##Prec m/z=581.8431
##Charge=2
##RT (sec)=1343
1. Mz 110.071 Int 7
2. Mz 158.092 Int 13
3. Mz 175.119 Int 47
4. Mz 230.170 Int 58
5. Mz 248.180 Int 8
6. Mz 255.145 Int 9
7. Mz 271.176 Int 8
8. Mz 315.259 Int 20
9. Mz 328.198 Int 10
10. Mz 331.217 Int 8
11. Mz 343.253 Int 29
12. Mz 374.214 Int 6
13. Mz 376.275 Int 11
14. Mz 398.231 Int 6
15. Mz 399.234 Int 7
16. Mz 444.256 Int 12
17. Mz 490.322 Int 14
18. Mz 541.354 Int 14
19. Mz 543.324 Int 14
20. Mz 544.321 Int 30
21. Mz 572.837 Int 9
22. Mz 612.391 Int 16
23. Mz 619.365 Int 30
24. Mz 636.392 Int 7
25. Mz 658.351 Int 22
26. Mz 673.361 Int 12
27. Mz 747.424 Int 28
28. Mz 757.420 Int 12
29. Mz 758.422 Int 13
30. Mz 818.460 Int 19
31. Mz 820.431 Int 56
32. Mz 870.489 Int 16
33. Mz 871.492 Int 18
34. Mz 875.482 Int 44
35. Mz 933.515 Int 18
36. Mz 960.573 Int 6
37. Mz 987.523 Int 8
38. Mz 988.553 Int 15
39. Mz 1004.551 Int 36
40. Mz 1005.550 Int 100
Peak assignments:
| m/z | ion |
|---|---|
| 175.119 | y1 +R |
| 544.321 | y5 |
| 673.361 | y6 +E |
| 820.431 | y7 +F |
| 343.253 | b1 +[TMT6plex]-I |
| 490.322 | b2 +F |
| 619.365 | b3 +E |
| 747.424 | b4 +Q |
| 818.460 | b5 +A |
| 875.482 | b6 +G |
| 158.092 | y1-NH3 |
| 271.176 | y2-NH3 |
| 328.198 | y3-NH3 |
| 399.234 | y4-NH3 |
| 315.259 | a1 |
| 572.837 | prec-H2O++ |
| 230.170 | tag ion |
Candidates, best first: {"[TMT6plex]-IFEQAGLR": "very high"}
PTMs: a TMT 6/10/11-plex tag on the N-terminus | Monoisotopic mass: 1161.6709 Da | Precursor mass error: +0.6 ppm | Cleavages seen: 7 of 7 | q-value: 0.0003 | Protein: Alpha N-terminal protein methyltransferase 1 (CTHT_0027750, G0S781) | Protein's organism: Chaetomium thermophilum | Measured neutral mass: 1161.672 Da | Order not fixed by the main ion series: none

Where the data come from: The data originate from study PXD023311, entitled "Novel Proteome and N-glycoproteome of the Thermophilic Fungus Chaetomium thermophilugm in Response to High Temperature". Origin (species): Thermochaetoides thermophila. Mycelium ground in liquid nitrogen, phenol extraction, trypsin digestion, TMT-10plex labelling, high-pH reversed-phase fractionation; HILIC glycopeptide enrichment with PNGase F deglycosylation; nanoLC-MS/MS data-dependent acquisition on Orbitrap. Recorded for this sample: strain: CGMCC 3.17990; material: mycelium; medium: CCM medium; time: 3 days growth; temperature: 30, 50 and 55 °C mixed in one TMT set; fraction: 13. Proteins were cut into peptides with trypsin. The peptide ions were fragmented by HCD; the mass spectrometer was Q Exactive Plus.